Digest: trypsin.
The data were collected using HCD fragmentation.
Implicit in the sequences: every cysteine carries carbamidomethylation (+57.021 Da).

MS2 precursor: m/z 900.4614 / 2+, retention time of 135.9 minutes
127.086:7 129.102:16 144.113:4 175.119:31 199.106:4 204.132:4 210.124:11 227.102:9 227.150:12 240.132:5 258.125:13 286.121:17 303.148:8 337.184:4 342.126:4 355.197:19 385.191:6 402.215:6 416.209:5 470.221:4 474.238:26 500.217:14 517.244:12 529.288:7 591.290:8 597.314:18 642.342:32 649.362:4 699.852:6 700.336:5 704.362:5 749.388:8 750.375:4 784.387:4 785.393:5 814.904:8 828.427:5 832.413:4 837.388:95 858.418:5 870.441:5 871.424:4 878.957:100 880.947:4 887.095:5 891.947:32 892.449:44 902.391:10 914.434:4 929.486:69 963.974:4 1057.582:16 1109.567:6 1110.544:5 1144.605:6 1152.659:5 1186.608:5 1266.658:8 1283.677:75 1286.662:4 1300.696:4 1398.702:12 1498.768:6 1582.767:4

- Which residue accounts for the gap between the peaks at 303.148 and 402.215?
  The gap amounts to 99.067; the matching residue is valine (V) at residue mass 99.068.

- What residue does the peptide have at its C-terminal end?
  Arginine (R).

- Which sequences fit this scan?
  {"(+43.01)-KMVDPEKPQLGMIDR": "95%"}

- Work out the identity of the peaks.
  175.119 y1
591.290 y5
929.486 y8
1057.582 y9
529.288 y9 2+
1186.608 y10
1283.677 y11
642.342 y11 2+
1398.702 y12
699.852 y12 2+
749.388 y13 2+
814.904 y14 2+
303.148 b2
402.215 b3
517.244 b4
871.424 b7
1266.658 b11
286.121 b2-NH3
385.191 b3-NH3
500.217 b4-NH3
144.113 a1
891.947 precursor-NH3 2+
199.106 int PE-CO
227.102 int PE
337.184 int PEK-H2O
342.126 int DPE
355.197 int PEK
470.221 int DPEK
892.449 precursor-NH3 2+ 13C